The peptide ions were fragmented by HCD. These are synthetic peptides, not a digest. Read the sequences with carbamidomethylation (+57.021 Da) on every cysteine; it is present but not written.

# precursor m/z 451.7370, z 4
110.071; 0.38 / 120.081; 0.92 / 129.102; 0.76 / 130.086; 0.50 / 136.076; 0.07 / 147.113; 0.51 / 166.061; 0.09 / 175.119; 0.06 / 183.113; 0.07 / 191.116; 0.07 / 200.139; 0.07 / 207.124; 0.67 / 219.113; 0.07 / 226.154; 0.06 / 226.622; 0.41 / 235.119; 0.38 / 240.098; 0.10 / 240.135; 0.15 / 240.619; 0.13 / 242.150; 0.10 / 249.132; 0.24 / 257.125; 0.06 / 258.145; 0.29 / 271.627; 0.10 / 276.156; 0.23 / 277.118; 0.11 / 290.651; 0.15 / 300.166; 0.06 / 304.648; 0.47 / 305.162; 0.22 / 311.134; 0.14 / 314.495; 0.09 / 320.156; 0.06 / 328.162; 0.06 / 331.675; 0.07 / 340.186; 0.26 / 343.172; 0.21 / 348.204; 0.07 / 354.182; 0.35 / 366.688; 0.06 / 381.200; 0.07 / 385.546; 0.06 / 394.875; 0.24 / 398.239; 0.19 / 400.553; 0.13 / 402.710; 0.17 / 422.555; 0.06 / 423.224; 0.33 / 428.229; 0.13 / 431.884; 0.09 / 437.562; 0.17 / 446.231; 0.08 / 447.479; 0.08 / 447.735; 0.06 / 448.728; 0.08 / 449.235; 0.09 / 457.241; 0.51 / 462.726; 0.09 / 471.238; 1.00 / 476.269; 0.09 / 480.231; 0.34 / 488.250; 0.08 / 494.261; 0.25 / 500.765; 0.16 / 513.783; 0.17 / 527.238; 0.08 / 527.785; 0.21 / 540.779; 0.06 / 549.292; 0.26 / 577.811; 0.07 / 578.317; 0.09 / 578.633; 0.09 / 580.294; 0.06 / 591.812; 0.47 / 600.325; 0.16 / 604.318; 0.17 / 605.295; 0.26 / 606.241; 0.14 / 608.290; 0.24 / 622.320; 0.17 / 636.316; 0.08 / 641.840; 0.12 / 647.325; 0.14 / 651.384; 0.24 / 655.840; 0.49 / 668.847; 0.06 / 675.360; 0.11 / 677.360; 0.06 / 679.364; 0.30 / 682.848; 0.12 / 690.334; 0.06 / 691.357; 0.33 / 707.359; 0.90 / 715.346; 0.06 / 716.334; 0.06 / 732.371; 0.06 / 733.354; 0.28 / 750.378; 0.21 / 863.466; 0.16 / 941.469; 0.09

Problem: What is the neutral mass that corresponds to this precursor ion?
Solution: Taking the proton mass 1.00728 off the m/z and then multiplying by 4 gives 1802.919 Da.

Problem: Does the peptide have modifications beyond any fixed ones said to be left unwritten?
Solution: The answer is no.

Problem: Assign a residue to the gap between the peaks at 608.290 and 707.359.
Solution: Here the gap is 99.069, a match for valine (V) with its residue mass of 99.068.

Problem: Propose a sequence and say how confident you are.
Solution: ADRHQVPHIQQAFEK
Confidence: confident
Other possibilities: none

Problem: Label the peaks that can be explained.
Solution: y1 147.113 | y2 276.156 | y3 423.224 | y4 494.261 | y5 622.320 | y6 750.378 | y7 863.466 | y8^2+ 500.765 | y9^2+ 549.292 | b3 343.172 | b4 480.231 | b4^2+ 240.619 | b5 608.290 | b5^2+ 304.648 | b6 707.359 | b6^2+ 354.182 | b7^2+ 402.710 | b8 941.469 | b8^2+ 471.238 | b8^3+ 314.495 | b9^2+ 527.785 | b10^2+ 591.812 | b10^3+ 394.875 | b11^2+ 655.840 | b11^3+ 437.562 | b12^2+ 691.357 | y1-H2O 129.102 | y1-NH3 130.086 | y2-H2O 258.145 | y5-NH3 605.295 | y6-H2O 732.371 | y6-NH3 733.354 | y6-H2O^2+ 366.688 | y9-NH3^2+ 540.779 | b6-NH3 690.334 | b8-NH3^2+ 462.726 | b11-NH3^2+ 647.325 | b12-NH3^2+ 682.848 | a5 580.294 | a6 679.364 | parent-NH3^4+ 447.479 | AF-CO internal 191.116 | PH-CO internal 207.124 | AF internal 219.113 | PH internal 235.119 | IQ internal 242.150 | QQ internal 257.125 | FE internal 277.118 | QQA internal 328.162 | PHI internal 348.204 | PHIQQ internal 604.318 | PHIQQA internal 675.360 | immonium H 110.071 | immonium F 120.081

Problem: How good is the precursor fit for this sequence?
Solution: The mass error is +0.7 ppm, as the calculated m/z is 451.7367.

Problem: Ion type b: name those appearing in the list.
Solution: b3, b4, b5, b6, b7, b8, b9, b10, b11 and b12.

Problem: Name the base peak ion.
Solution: m/z 471.238, ion b8^2+, the first 8 residues (ADRHQVPH), charge 2+.